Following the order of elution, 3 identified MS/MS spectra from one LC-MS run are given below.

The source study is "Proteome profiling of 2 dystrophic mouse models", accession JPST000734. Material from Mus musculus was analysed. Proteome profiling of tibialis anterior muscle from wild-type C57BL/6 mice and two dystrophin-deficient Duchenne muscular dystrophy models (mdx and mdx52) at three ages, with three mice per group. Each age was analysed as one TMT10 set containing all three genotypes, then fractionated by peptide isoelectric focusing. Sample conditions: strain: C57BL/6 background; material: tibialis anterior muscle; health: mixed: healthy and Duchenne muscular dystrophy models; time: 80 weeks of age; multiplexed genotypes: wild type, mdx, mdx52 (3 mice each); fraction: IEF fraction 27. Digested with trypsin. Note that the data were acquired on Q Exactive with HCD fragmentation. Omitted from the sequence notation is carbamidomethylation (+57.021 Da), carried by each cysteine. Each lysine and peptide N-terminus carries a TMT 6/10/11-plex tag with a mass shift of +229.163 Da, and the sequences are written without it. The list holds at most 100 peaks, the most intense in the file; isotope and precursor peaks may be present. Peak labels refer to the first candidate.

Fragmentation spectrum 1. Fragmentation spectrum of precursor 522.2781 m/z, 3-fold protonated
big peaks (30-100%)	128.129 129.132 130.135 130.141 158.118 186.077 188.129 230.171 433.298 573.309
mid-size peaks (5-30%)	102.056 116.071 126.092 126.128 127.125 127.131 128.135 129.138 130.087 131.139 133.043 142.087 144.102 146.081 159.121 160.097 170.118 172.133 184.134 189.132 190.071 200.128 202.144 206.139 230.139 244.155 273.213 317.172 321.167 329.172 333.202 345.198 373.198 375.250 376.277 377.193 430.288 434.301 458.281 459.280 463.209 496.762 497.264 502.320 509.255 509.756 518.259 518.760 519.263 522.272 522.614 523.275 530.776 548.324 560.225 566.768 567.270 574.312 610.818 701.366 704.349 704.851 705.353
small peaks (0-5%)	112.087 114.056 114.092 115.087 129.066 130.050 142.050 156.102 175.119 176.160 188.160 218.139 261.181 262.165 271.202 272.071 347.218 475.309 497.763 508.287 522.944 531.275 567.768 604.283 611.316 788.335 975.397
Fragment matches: y(1)+ = 376.28 | y(2)+ = 433.30 | y(3)+ = 548.32 | y(6)++ = 496.76 | y(8)++ = 610.82 | b(1)+ = 345.20 | b(2)+ = 458.28 | b(3)+ = 573.31 | b(4)+ = 701.37 | b(6)++ = 509.26 | b(7)++ = 566.77 | a(2)+ = 430.29 | DQCR internal = 560.23 | immonium R-NH3 = 112.09 | immonium C(cam) = 133.04 | whole tag = 230.17 | reporter = 126.13 | reporter = 127.13 | reporter = 127.13 | reporter = 128.13 | reporter = 128.14 | reporter = 129.13 | reporter = 129.14 | reporter = 130.14 | reporter = 130.14 | reporter = 131.14 | y(2)+ isotope = 434.30 | b(2)+ isotope = 459.28 | y(6)++ isotope = 497.26 | y(6)++ 2nd isotope = 497.76 | b(6)++ isotope = 509.76 | b(7)++ isotope = 567.27 | b(7)++ 2nd isotope = 567.77 | b(3)+ isotope = 574.31 | y(8)++ isotope = 611.32
Peptide matches:
  DLDQCRDGK (prob. 99%)
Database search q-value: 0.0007 | Order not fixed by the main ion series: C5-R6

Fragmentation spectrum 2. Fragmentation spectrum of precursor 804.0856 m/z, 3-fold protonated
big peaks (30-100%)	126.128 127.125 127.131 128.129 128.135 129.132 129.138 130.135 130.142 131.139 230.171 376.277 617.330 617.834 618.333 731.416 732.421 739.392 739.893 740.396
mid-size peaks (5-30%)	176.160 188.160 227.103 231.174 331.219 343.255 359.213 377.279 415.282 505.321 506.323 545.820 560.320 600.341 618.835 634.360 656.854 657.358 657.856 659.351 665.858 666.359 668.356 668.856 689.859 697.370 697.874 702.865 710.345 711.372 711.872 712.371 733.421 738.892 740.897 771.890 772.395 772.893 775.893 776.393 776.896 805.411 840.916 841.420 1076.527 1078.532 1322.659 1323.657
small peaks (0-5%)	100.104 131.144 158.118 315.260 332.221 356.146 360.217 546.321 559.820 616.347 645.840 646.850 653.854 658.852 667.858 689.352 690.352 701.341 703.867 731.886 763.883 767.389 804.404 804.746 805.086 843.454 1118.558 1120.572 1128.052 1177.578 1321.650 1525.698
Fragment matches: y(1)+ = 376.28 | y(2)+ = 505.32 | y(3)+ = 634.36 | y(4)+ = 731.42 | y(7)+ = 1076.53 | y(8)+ = 1177.58 | b(1)+ = 343.26 | b(3)++ = 415.28 | b(5)++ = 559.82 | b(6)++ = 617.33 | b(7)++ = 667.86 | b(8)++ = 711.37 | b(9)++ = 775.89 | y(3)-H2O+ = 616.35 | b(7)-NH3++ = 659.35 | b(8)-NH3++ = 702.87 | b(9)-NH3++ = 767.39 | a(1)+ = 315.26 | EEP internal = 356.15 | whole tag = 230.17 | reporter = 126.13 | reporter = 127.13 | reporter = 127.13 | reporter = 128.13 | reporter = 128.14 | reporter = 129.13 | reporter = 129.14 | reporter = 130.14 | reporter = 130.14 | reporter = 131.14 | reporter = 131.14 | whole tag isotope = 231.17 | y(1)+ isotope = 377.28 | y(2)+ isotope = 506.32 | b(6)++ isotope = 617.83 | b(6)++ 2nd isotope = 618.33 | b(6)++ 3rd isotope = 618.84 | b(8)++ isotope = 711.87 | b(8)++ 2nd isotope = 712.37 | y(4)+ isotope = 732.42 | y(4)+ 2nd isotope = 733.42
Peptide matches:
  LKECEDTSEEPEEK (prob. 99%)
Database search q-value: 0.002 | Order not fixed by the main ion series: K2-E3, C4-E5

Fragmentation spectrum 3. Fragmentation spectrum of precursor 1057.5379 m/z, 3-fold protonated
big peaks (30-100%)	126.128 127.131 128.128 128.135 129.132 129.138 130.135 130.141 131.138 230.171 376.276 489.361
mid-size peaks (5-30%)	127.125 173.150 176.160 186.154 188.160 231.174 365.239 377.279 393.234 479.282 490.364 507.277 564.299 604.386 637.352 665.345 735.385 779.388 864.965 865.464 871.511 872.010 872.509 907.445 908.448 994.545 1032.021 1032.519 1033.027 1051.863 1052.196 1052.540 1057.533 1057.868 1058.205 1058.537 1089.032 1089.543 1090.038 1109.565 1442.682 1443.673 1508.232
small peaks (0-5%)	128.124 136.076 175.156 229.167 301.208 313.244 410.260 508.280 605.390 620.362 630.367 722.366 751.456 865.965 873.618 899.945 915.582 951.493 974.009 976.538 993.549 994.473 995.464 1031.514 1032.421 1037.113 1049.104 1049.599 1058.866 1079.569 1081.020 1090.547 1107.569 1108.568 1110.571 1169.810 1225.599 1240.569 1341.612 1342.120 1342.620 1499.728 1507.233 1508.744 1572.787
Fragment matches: y(1)+ = 376.28 | y(2)+ = 489.36 | y(3)+ = 604.39 | y(4)+ = 751.46 | y(6)+ = 994.55 | y(7)+ = 1109.57 | y(10)++ = 864.97 | y(13)++ = 1032.52 | b(1)+ = 393.23 | b(2)+ = 507.28 | b(3)+ = 564.30 | b(4)+ = 665.35 | b(5)+ = 722.37 | b(6)+ = 779.39 | b(7)+ = 907.45 | b(8)+ = 994.47 | b(9)+ = 1107.57 | b(12)+ = 1442.68 | b(14)++ = 974.01 | b(15)++ = 1031.51 | b(16)++ = 1089.03 | b(20)++ = 1341.61 | y(6)-H2O+ = 976.54 | a(1)+ = 365.24 | a(2)+ = 479.28 | a(4)+ = 637.35 | a(9)+ = 1079.57 | precursor-NH3+++ = 1051.86 | precursor+++ = 1057.53 | DKF internal = 620.36 | DKFD internal = 735.39 | immonium Y = 136.08 | whole tag = 230.17 | reporter = 126.13 | reporter = 127.13 | reporter = 127.13 | reporter = 128.12 | reporter = 128.13 | reporter = 128.14 | reporter = 129.13 | reporter = 129.14 | reporter = 130.14 | reporter = 130.14 | reporter = 131.14 | whole tag isotope = 231.17 | y(1)+ isotope = 377.28 | y(2)+ isotope = 490.36 | b(2)+ isotope = 508.28 | y(3)+ isotope = 605.39 | y(10)++ isotope = 865.46 | y(10)++ 2nd isotope = 865.97 | b(7)+ isotope = 908.45 | b(15)++ isotope = 1032.02 | y(13)++ isotope = 1033.03 | precursor-NH3+++ isotope = 1052.20 | precursor-NH3+++ 2nd isotope = 1052.54 | precursor+++ isotope = 1057.87 | precursor+++ 2nd isotope = 1058.21 | precursor+++ 3rd isotope = 1058.54 | b(16)++ isotope = 1089.54 | b(16)++ 2nd isotope = 1090.04 | b(16)++ 3rd isotope = 1090.55 | b(9)+ isotope = 1108.57 | y(7)+ isotope = 1110.57 | b(20)++ isotope = 1342.12 | b(20)++ 2nd isotope = 1342.62 | b(12)+ isotope = 1443.67
Peptide matches:
  YNGTGGQSIYGDKFDDENFDLK (prob. 99%)
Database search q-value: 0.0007 | Order not fixed by the main ion series: Y10-D12, K13-F14, E17-N18